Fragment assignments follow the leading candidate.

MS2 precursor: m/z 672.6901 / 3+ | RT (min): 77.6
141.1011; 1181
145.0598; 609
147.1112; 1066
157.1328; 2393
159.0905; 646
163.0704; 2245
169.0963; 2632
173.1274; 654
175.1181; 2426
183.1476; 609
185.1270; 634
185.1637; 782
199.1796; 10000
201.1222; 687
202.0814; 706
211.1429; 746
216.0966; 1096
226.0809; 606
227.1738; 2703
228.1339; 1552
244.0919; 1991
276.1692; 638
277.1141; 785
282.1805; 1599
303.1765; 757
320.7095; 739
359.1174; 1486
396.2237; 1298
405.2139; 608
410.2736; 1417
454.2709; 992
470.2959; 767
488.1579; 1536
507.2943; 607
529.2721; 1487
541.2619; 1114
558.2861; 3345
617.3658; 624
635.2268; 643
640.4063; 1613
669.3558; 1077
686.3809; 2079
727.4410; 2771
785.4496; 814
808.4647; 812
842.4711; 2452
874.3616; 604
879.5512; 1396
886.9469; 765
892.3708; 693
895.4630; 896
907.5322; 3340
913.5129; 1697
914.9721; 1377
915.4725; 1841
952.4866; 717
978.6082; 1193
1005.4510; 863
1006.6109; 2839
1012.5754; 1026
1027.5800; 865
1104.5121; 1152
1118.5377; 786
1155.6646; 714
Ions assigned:
- y2 +SG, 163.0704
- y3 +N, 277.1141
- y6 +PAL, 558.2861
- y7 +K, 686.3809
- y8 +V, 785.4496
- y10 +EL, 1027.5800
- y11 +K, 1155.6646
- y16(2+), 895.4630
- b2 +IL, 227.1738
- b9, 1118.5377
- y2-H2O, 145.0598
- y6-NH3, 541.2619
- y7-NH3, 669.3558
- y16-NH3(2+), 886.9469
- a2, 199.1796
- int PAL, 282.1805
- int NED, 359.1174
- int PALN, 396.2237
- int EFK, 405.2139
- int KPAL, 410.2736
- int KELV, 470.2959
- int NEDE, 488.1579
Best candidate: ILNEDEFKELVKPALNSG
Est. probability: 0.99
Not ruled out: none close
Modifications: none; Chemical formula: C90H146N22O30; Theoretical neutral mass: 2015.0575 Da; Cleavages seen: 9 of 17; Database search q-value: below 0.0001; Organism: Nitrospira moscoviensis; Order not fixed by the main ion series: N3-F7, P13-L15, S17-G18
Another precursor seems to contribute: AEALRPLGVVVADSPALALR (3+, m/z 673.39): y1 175.1181, y7 727.4410, b8 808.4647, y8 842.4711, b9 907.5322, y9 913.5129, y10 1012.5754

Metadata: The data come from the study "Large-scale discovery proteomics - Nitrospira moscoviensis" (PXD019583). Sampled organism(s): Nitrospira moscoviensis. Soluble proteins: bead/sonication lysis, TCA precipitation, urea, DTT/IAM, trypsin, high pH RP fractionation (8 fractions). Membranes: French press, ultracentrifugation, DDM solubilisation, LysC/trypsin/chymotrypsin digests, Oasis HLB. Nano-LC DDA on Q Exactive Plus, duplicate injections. The sample: run type: fraction series; strain: M-1; genome: NZ_CP011801.1; material: cells; medium: NOB mineral salts medium with nitrite; setting: membrane bioreactor, steady state; extract: soluble protein fraction, high pH reversed-phase fractionated; fraction: high pH fraction 6. Protease for the digest: trypsin.